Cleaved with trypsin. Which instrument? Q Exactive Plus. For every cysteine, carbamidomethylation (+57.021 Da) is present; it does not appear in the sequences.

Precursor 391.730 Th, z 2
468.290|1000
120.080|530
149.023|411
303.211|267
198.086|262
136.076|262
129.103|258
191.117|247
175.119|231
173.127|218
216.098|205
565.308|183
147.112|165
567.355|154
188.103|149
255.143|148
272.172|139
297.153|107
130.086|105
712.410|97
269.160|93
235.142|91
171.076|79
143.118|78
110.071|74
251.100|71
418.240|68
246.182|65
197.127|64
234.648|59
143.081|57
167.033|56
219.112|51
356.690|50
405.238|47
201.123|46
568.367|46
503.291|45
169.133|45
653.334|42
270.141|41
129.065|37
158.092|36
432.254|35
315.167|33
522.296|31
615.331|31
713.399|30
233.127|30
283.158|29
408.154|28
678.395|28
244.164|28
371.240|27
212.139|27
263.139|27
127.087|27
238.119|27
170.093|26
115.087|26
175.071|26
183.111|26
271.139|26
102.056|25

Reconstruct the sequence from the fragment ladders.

The precursor is at m/z 391.730, its charge is 2+, and its neutral mass is 781.445 Da.

y series, read from the C-terminus, starting from water plus a proton (19.018):
y1 175.119: +156.101 = R
y2 272.172: +97.053 = P
y3 371.240: +99.068 = V
y4 468.290: +97.050 = P
y5 567.355: +99.065 = V
How far from the last y ion to MH+? 215.10 = maybe N + T, or Q + S; order not shown

b series, N-terminal residue first, counted from a proton (1.007):
b2 216.098: +215.091 = maybe N + T, or Q + S; order not shown
b3 315.167: +99.069 = V

Combined: (215.091 Da)VPVPR. These steps give only the mass of each gap.

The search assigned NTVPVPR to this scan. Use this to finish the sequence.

- NT: calculated 215.091, observed 215.091
The peptide's calculated mass is 781.445 Da.

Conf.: very high, 99%
Ions assigned: y1 = 175.119; y2 = 272.172; y3 = 371.240; y4 = 468.290; y4(2+) = 234.648; y5 = 567.355; b2 = 216.098; b3 = 315.167; y1-NH3 = 158.092; y2-NH3 = 255.143; b2-H2O = 198.086; b3-H2O = 297.153; a2 = 188.103